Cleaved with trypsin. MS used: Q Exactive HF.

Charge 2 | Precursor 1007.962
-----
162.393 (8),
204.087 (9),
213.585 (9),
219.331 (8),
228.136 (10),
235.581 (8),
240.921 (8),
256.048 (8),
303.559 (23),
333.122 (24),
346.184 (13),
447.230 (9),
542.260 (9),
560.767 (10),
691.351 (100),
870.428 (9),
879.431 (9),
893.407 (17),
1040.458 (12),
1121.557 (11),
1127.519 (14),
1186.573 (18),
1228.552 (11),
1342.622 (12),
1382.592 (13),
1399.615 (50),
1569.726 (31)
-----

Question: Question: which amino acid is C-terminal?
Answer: Residue: arginine (R).

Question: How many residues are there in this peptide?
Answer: A total of 20 residues.

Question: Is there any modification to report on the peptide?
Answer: The answer is yes: oxidation on M3.

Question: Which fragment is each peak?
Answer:
m/z 346.184: y4
m/z 447.230: y5 +T
m/z 691.351: y7 +PF
m/z 893.407: y9 +SD
m/z 1127.519: y11 +SF
m/z 1228.552: y12 +T
m/z 1342.622: y13 +N
m/z 1399.615: y14 +G
m/z 1569.726: y16 +GL
m/z 333.122: b3 +GQM[+15.9949]
m/z 1382.592: y14-17
m/z 228.136: internal-GLG

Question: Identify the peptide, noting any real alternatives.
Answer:
#1 GQM[+15.9949]LGLGNTSFSDPFTGGGR [90%]

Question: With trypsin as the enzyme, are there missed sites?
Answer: Missed cleavages: none.

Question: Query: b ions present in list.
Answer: b3.

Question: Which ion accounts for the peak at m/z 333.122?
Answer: m/z 333.122: b3, the first 3 residues (GQM), charge 1+.

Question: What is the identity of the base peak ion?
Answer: Ion: y7. m/z: 691.351. Corresponds to the last 7 residues (PFTGGGR), charge 1+.